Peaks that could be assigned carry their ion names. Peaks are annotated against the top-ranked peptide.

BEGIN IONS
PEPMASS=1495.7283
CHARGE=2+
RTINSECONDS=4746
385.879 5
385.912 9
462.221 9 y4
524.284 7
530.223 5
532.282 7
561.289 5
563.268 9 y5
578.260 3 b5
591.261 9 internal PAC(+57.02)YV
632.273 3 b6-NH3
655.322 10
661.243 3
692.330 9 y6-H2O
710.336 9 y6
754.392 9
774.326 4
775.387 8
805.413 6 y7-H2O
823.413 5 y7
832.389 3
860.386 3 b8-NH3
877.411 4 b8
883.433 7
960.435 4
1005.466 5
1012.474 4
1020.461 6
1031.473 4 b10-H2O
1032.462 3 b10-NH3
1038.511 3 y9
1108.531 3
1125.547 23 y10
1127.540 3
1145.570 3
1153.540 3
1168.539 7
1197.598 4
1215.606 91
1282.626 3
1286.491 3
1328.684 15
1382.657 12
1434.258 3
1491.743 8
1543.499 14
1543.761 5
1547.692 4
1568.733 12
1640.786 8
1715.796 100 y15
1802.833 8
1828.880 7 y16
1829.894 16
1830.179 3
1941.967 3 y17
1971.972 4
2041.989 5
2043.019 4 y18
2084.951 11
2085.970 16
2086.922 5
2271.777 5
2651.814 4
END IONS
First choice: AYTNQADLATLLPAC(+57.02)YVSSQLFTAEDK [99%]
Theoretical neutral mass: 2989.4379 Da; Error: +1.4 ppm; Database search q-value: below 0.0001; Source protein: ABC transporter, solute-binding protein (FUT82_11165, A0A0B7GQD9); Position in protein: 384-410; Neutral mass: 2989.442 Da; Order not shown by the fragments: A1-Q5, A6-L8, P13-V17, S19-Q20, A24-K27
Likely interfering peptide: VFISDESGNALGFYYLPGGAQLMVEEGK/2 at m/z 1496.22, with 561.289: y5, 1020.461: b10, 1215.606: y12, 1328.684: y13

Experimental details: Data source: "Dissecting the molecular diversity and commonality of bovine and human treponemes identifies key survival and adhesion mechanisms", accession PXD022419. The sample: organism: Treponema phagedenis; material: cell pellet. Proteins were subjected to digestion with trypsin. Run on Q Exactive.